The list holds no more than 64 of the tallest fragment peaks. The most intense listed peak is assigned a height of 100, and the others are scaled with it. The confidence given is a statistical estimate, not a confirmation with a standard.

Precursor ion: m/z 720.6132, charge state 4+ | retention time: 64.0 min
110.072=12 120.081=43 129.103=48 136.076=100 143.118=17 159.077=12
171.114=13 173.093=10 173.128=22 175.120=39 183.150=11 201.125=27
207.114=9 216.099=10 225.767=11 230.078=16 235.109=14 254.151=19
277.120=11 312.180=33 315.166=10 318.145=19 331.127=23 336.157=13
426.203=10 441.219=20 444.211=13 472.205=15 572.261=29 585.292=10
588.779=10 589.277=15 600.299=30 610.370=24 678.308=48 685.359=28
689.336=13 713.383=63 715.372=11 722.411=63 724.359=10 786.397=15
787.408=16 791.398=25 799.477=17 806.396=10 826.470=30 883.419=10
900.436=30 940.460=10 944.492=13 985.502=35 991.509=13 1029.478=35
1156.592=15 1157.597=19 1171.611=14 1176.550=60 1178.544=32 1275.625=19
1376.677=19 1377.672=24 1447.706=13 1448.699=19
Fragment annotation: {"175.120": "y1 +R", "312.180": "y2 +H", "441.219": "y3 +E", "572.261": "y4 +M", "786.397": "y6 +TL", "900.436": "y7 +N", "1029.478": "y8 +E", "1176.550": "y9 +F", "588.779": "y9^2", "1275.625": "y10 +V", "1376.677": "y11 +T", "1447.706": "y12 +A", "724.359": "y12^2", "600.299": "b6", "713.383": "b7 +L", "826.470": "b8 +L", "1156.592": "b12", "883.419": "y7-NH3", "143.118": "int. IG-CO", "159.077": "int. TG", "171.114": "int. IG", "173.093": "int. AT", "173.128": "int. TV-CO", "201.125": "int. TV", "207.114": "int. YA-CO", "216.099": "int. NT", "230.078": "int. GGD", "235.109": "int. YA", "277.120": "int. FE", "318.145": "int. YAT-H2O", "331.127": "int. TGGD", "336.157": "int. YAT", "110.072": "imm. H", "120.081": "imm. F", "136.076": "imm. Y", "1157.597": "b12+i", "1377.672": "y11+i", "1448.699": "y12+i"}
Potential peptides:
1. KIGEGDLLTGGDLYATVFENTLMEHR (secure)
Mods: none
Molecular formula: C126H199N33O42S
Theoretical neutral mass: 2878.4171 Da
Share of listed intensity explained: 63%
Bond coverage: 15 of 25
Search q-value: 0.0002
Neutral mass: 2878.424 Da

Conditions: Digestion of the proteins employed trypsin. Method used for fragmentation: HCD.